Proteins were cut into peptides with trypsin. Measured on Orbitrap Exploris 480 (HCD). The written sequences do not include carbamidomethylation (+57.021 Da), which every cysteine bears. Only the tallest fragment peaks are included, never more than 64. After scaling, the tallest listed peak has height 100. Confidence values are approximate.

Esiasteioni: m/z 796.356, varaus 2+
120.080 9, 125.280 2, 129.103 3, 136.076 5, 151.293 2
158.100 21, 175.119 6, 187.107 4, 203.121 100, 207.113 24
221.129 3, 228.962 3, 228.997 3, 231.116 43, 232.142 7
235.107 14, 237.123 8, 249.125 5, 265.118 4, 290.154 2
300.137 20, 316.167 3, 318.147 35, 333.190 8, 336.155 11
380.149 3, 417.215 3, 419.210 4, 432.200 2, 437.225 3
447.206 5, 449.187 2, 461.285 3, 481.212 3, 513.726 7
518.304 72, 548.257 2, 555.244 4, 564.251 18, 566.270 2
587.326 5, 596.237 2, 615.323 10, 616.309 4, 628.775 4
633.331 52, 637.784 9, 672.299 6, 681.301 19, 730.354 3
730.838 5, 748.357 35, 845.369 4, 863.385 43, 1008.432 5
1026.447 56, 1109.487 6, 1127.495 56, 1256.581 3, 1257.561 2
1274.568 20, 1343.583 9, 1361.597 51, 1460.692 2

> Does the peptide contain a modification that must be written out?
Yes. On the peptide: deamidation on N9.

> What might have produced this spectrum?
MVSFTYDDN[+0.9840]GKTGR
Estimated confidence: confident
Lower-ranked matches: none

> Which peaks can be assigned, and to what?
y(1) (175.12), y(2) (232.14), y(3) (333.19), y(4) (461.29), y(5) (518.30), y(6) (633.33), y(7) (748.36), y(8) (863.39), y(8)^2 (432.20), y(9) (1026.45), y(9)^2 (513.73), y(10) (1127.50), y(10)^2 (564.25), y(11) (1274.57), y(11)^2 (637.78), y(12) (1361.60), y(12)^2 (681.30), y(13)^2 (730.84), b(2) (231.12), b(3) (318.15), b(5) (566.27), y(6)-H2O (615.32), y(6)-NH3 (616.31), y(7)-H2O (730.35), y(8)-H2O (845.37), y(9)-H2O (1008.43), y(10)-H2O (1109.49), y(10)-H2O^2 (555.24), y(11)-H2O^2 (628.78), y(12)-H2O (1343.58), y(12)-H2O^2 (672.30), b(3)-H2O (300.14), b(4)-H2O (447.21), b(5)-H2O (548.26), a(2) (203.12), a(3) (290.15), internal-VS (187.11), internal-SF-CO (207.11), internal-FT-CO (221.13), internal-SF (235.11), internal-TY-CO (237.12), internal-FT (249.13), internal-TY (265.12), internal-SFT (336.16), imm F (120.08), imm Y (136.08)